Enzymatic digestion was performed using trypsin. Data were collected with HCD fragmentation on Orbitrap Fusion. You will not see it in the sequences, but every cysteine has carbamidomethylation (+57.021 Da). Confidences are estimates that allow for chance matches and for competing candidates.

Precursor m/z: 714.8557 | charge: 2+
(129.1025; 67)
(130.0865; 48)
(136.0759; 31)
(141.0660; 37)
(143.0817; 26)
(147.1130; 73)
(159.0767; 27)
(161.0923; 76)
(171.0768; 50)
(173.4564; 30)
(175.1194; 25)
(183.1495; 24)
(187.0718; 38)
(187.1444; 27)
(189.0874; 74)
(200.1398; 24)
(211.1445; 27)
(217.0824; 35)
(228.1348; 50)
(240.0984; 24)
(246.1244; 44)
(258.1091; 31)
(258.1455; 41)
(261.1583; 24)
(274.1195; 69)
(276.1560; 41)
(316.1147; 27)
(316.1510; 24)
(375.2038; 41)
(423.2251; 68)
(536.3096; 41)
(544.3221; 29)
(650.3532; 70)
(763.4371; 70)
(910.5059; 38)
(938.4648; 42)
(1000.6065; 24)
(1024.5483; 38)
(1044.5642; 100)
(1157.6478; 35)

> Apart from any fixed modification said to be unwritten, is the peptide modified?
No, there is none to report.

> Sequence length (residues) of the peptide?
The peptide is 12 residues long.

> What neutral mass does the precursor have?
Neutral mass = 2 × (m/z − 1.00728) = 1427.697 Da.

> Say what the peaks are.
161.0923: a_2
189.0874: b_2
147.1130: y_1
763.4371: y_6
650.3532: y_5
423.2251: y_3
129.1025: y_1-18
228.1348: LN internal
171.0768: b_2-18
130.0865: y_1-17
276.1560: y_2
375.2038: NFL internal
536.3096: y_4
258.1455: y_2-18
910.5059: y_7
1024.5483: y_8
217.0824: SE internal
258.1091: b_3-18
261.1583: FL internal
200.1398: LN-28 internal

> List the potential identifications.
TSSENFLNLFEK, 99%

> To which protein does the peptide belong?
DNA alkylation repair protein (HMPREF0397_1365, D5RDT0), residues 68 to 79.

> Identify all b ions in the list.
b2.

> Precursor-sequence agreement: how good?
Calculation gives m/z 714.8539, hence an error of +2.5 ppm.

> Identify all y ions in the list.
y1, y2, y3, y4, y5, y6, y7 and y8.